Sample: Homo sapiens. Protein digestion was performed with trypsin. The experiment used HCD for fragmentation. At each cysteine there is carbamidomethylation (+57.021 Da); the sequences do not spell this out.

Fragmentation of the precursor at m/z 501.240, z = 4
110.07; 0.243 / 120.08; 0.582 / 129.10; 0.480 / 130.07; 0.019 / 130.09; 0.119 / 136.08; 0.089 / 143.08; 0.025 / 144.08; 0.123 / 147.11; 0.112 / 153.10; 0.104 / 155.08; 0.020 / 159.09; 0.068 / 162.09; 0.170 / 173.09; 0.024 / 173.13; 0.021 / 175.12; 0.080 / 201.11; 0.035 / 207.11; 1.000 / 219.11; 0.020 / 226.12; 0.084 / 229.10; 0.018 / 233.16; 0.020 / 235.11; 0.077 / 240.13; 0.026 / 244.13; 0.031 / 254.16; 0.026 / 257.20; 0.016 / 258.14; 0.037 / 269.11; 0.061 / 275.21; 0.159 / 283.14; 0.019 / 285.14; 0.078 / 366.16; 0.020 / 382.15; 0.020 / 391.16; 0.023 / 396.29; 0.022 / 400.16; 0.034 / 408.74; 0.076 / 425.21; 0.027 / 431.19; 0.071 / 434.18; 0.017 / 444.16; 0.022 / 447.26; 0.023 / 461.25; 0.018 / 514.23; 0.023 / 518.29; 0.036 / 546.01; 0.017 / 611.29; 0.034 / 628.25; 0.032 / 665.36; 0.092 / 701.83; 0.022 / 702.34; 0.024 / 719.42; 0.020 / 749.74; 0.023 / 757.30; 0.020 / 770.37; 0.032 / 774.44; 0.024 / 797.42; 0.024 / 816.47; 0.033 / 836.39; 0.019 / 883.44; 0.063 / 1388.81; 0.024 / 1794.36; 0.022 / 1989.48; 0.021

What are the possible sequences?
SFPMHFDEKSMFAGDKK (confidence 90%)

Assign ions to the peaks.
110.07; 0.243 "Imm-H" / 120.08; 0.582 "Imm-F" / 129.10; 0.480 "y1-18" / 130.07; 0.019 "unassigned" / 130.09; 0.119 "y1-17" / 136.08; 0.089 "unassigned" / 143.08; 0.025 "unassigned" / 144.08; 0.123 "unassigned" / 147.11; 0.112 "y1" / 153.10; 0.104 "unassigned" / 155.08; 0.020 "unassigned" / 159.09; 0.068 "unassigned" / 162.09; 0.170 "unassigned" / 173.09; 0.024 "unassigned" / 173.13; 0.021 "unassigned" / 175.12; 0.080 "unassigned" / 201.11; 0.035 "internal-PM-28" / 207.11; 1.000 "a2" / 219.11; 0.020 "internal-FA" / 226.12; 0.084 "unassigned" / 229.10; 0.018 "internal-PM" / 233.16; 0.020 "unassigned" / 235.11; 0.077 "b2" / 240.13; 0.026 "internal-EK-18" / 244.13; 0.031 "internal-DK" / 254.16; 0.026 "unassigned" / 257.20; 0.016 "y2-18" / 258.14; 0.037 "internal-EK" / 269.11; 0.061 "internal-MH" / 275.21; 0.159 "y2" / 283.14; 0.019 "unassigned" / 285.14; 0.078 "internal-HF" / 366.16; 0.020 "unassigned" / 382.15; 0.020 "unassigned" / 391.16; 0.023 "internal-FAGD" / 396.29; 0.022 "unassigned" / 400.16; 0.034 "internal-HFD" / 408.74; 0.076 "unassigned" / 425.21; 0.027 "unassigned" / 431.19; 0.071 "unassigned" / 434.18; 0.017 "unassigned" / 444.16; 0.022 "unassigned" / 447.26; 0.023 "y4" / 461.25; 0.018 "unassigned" / 514.23; 0.023 "unassigned" / 518.29; 0.036 "y5" / 546.01; 0.017 "unassigned" / 611.29; 0.034 "unassigned" / 628.25; 0.032 "internal-PMHFD" / 665.36; 0.092 "y6" / 701.83; 0.022 "y12^2" / 702.34; 0.024 "y12^2 iso1" / 719.42; 0.020 "unassigned" / 749.74; 0.023 "unassigned" / 757.30; 0.020 "internal-PMHFDE" / 770.37; 0.032 "y13^2" / 774.44; 0.024 "unassigned" / 797.42; 0.024 "unassigned" / 816.47; 0.033 "unassigned" / 836.39; 0.019 "unassigned" / 883.44; 0.063 "y8" / 1388.81; 0.024 "unassigned" / 1794.36; 0.022 "unassigned" / 1989.48; 0.021 "unassigned"